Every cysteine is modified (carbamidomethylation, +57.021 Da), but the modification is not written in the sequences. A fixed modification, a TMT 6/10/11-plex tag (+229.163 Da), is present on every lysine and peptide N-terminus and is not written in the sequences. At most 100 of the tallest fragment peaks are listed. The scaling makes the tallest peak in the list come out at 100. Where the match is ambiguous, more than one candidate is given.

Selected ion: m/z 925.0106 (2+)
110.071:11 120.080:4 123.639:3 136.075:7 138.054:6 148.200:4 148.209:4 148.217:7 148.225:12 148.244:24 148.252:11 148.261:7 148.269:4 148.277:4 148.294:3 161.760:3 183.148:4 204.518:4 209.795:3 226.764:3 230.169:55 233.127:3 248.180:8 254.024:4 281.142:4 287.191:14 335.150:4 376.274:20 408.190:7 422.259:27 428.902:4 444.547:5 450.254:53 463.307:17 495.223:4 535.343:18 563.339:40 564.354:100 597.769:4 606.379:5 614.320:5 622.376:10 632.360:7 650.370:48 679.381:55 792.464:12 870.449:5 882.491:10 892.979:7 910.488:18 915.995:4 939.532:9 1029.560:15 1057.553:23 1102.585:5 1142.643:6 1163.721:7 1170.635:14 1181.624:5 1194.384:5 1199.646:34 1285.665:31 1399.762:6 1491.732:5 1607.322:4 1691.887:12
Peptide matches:
#1 GYISPYFIN(deam)TSK - high
Calculated mass: 1848.0075 Da | Matched intensity: 76% | Bonds covered: 11 of 11 | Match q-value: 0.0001 | Protein match: 60 kDa heat shock protein, mitochondrial (A0ABI7YC12) | Taxon: Felis catus | Neutral mass: 1848.007 Da | Order not shown by the fragments: none
Ion assignments: 376.27 -> y1+ | 463.31 -> y2+ | 564.35 -> y3+ | 679.38 -> y4+ | 792.46 -> y5+ | 939.53 -> y6+ | 1102.59 -> y7+ | 1199.65 -> y8+ | 1399.76 -> y10+ | 287.19 -> b1+ | 450.25 -> b2+ | 563.34 -> b3+ | 650.37 -> b4+ | 910.49 -> b6+ | 1057.55 -> b7+ | 1170.64 -> b8+ | 1285.67 -> b9+ | 632.36 -> b4-H2O+ | 422.26 -> a2+ | 535.34 -> a3+ | 622.38 -> a4+ | 882.49 -> a6+ | 1029.56 -> a7+ | 1142.64 -> a8+ | 916.00 -> precursor-H2O++ | 408.19 -> int(PYF) | 495.22 -> int(SPYF) | 120.08 -> imm F | 136.08 -> imm Y | 230.17 -> whole tag

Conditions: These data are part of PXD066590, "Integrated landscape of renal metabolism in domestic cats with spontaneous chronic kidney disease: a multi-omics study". Organism of origin: Felis catus. The digest was prepared with trypsin. Recorded on Orbitrap Fusion Lumos.